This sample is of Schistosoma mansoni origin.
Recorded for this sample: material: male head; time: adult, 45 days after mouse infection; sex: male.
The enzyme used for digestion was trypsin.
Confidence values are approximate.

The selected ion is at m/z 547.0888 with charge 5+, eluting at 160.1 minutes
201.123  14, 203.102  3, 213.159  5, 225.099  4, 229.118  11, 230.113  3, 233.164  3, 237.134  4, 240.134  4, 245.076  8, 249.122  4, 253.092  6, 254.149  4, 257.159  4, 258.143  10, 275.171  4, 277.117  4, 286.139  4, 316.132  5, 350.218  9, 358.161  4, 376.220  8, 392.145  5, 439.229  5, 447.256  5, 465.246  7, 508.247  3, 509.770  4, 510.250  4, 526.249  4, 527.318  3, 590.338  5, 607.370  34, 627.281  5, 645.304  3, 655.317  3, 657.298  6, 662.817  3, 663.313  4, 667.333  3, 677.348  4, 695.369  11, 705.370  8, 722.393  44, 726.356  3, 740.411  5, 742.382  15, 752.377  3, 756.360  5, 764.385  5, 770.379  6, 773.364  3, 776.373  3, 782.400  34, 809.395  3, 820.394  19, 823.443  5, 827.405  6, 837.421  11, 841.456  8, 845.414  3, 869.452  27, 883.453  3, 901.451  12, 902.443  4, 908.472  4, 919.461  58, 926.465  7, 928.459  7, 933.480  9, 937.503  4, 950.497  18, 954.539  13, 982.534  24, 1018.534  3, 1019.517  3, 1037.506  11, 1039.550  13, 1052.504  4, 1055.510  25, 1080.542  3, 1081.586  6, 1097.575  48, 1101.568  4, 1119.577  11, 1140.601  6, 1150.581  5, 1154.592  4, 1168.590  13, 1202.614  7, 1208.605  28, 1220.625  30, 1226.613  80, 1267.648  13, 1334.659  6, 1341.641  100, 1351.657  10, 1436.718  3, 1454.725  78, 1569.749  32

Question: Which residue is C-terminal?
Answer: K (lysine).

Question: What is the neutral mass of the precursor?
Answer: In daltons, 2730.408, from (m/z − 1.00728) × 5.

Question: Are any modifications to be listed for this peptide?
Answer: No, nothing to report.

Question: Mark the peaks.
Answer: y2 at 275.171; y3 at 376.220; y4 at 447.256; y6 at 695.369; y7 at 782.400; y8 at 919.461; y9 at 1018.534; y9++ at 509.770; y10 at 1119.577; y11 at 1220.625; y12 at 1351.657; b2 at 213.159; b3 at 350.218; b4 at 465.246; b6 at 740.411; b7 at 869.452; b8 at 982.534; b9 at 1081.586; b11 at 1267.648; y2-H2O at 257.159; y2-NH3 at 258.143; y7-H2O at 764.385; y8-H2O at 901.451; y8-NH3 at 902.443; y10-H2O at 1101.568; y11-H2O at 1202.614; y12-NH3 at 1334.659; y12-H2O++ at 667.333; y14-H2O++ at 752.377; b6-H2O at 722.393; a7 at 841.456; a8 at 954.539; internal VEG at 286.139; internal TTVH at 439.229

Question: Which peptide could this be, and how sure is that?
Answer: VIHDKFEIVEGLMTTVHSFTATQK - 99%
Probably co-isolated: ADLDEFIDDYLRR [z=3] - y4 at 607.370; y6 at 837.421; y8 at 1097.575; y9 at 1226.613; y10 at 1341.641; y11 at 1454.725; y12 at 1569.749